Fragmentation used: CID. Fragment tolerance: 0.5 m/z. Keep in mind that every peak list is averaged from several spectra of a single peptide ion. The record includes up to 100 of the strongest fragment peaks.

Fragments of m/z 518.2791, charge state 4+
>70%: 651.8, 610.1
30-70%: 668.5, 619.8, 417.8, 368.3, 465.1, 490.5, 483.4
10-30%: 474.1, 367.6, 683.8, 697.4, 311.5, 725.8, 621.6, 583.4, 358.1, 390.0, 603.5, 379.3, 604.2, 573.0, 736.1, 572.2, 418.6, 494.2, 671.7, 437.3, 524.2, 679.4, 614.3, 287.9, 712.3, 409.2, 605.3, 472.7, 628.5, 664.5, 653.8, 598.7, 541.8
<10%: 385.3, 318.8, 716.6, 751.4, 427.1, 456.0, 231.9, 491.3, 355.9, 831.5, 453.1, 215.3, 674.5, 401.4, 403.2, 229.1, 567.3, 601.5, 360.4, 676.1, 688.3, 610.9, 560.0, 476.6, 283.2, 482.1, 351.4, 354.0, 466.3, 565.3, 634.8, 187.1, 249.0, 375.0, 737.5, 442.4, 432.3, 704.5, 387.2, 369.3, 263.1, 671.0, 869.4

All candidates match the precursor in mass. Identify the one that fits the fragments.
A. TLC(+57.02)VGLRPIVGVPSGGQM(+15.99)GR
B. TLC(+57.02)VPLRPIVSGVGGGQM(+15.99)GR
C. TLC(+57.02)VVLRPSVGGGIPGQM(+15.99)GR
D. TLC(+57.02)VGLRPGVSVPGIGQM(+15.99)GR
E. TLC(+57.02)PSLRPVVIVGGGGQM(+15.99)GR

Select E (TLC(+57.02)PSLRPVVIVGGGGQM(+15.99)GR). Compare the matched b and y ions: 13 for A, 12 for B, 9 for C, 11 for D and 16 for E.

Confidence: 99%
Annotation: a2 = 187.1 | y8++ = 368.3 | y3 = 379.3 | y9++ = 417.8 | b11-H2O++ = 610.1 | y18+++ = 619.8 | b12++ = 668.5